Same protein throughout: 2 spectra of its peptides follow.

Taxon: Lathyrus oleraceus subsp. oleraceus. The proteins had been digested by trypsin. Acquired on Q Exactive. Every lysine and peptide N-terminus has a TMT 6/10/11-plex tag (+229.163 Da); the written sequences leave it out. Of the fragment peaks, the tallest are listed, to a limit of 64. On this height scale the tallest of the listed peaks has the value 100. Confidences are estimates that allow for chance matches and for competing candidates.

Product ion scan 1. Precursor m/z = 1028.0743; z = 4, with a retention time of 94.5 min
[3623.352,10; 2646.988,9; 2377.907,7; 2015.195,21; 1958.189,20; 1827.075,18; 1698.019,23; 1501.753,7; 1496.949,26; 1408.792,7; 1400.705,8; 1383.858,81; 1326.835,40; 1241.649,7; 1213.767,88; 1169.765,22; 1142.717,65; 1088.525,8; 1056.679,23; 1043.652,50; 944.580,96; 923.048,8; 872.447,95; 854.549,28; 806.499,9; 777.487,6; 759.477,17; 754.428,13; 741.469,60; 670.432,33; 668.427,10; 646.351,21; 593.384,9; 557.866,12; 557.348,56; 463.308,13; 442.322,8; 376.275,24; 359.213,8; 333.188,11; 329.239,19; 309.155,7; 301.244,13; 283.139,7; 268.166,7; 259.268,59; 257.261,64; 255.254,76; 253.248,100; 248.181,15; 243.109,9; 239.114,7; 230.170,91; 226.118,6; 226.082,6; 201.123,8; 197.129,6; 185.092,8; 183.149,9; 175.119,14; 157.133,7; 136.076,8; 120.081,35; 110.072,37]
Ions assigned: 944.580 b4, 872.447 y8, 230.170 tag ion, 1213.767 b7, 1383.858 b9, 1142.717 b6, 1043.652 b5, 1326.835 b8, 110.072 Imm-H, 120.081 Imm-F, 1496.949 b10, 1698.019 b13, 646.351 y6, 2015.195 b16, 1958.189 b15, 1827.075 b14-H2O, 175.119 y1, 333.188 y3, 923.048 b14 2+, 1400.705 y13, 359.213 b1, 1088.525 y10, 1501.753 y14, 239.114 HT internal, 1241.649 y23-NH3 2+, 268.166 LGP internal, 777.487 b11 2+
Suggested sequence: ELKDVVAIGIGGSFLGPLFVHTALQTDPEAIESAR [0.99]

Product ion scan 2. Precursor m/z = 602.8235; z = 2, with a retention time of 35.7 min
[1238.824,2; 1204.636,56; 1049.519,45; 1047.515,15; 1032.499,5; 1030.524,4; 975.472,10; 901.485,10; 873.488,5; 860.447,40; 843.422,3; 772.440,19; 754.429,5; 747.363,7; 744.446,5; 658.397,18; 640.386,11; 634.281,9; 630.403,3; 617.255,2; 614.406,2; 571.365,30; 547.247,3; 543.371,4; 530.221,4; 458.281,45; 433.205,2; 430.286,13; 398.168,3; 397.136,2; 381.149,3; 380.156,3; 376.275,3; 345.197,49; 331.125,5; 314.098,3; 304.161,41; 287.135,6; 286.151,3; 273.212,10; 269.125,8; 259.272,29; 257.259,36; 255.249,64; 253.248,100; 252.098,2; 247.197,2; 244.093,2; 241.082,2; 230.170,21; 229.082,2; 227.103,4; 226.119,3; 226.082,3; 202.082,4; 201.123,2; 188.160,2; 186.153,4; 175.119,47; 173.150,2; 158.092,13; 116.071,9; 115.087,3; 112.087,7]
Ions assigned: 1204.636 p, 345.197 b1, 175.119 y1, 458.281 b2, 304.161 y2, 860.447 y7, 571.365 b3, 230.170 tag ion, 772.440 b5, 658.397 b4, 158.092 y1-NH3, 430.286 a2, 640.386 b4-H2O, 901.485 b6, 634.281 y5, 747.363 y6, 112.087 Imm-R-NH3, 287.135 y2-NH3, 873.488 a6, 754.429 b5-H2O, 331.125 SNE internal, 744.446 a5, 530.221 y4-NH3, 543.371 a3, 1030.524 b7, 202.082 SN internal, 226.082 NE-H2O internal, 843.422 y7-NH3, 630.403 a4, 547.247 y4, 286.151 y2-H2O, 244.093 NE internal, 201.123 LS internal, 433.205 y3, 617.255 y5-NH3
Suggested sequence: DLLSNEER [0.99]

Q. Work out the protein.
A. Glucose-6-phosphate isomerase (KIW84_011990, A0A9D5BGD5, Pisum sativum).

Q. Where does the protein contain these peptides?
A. DLLSNEER (30-37), ELKDVVAIGIGGSFLGPLFVHTALQTDPEAIESAR (145-179).

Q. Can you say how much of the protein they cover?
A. Coverage by residue: 43 of 578 (7%).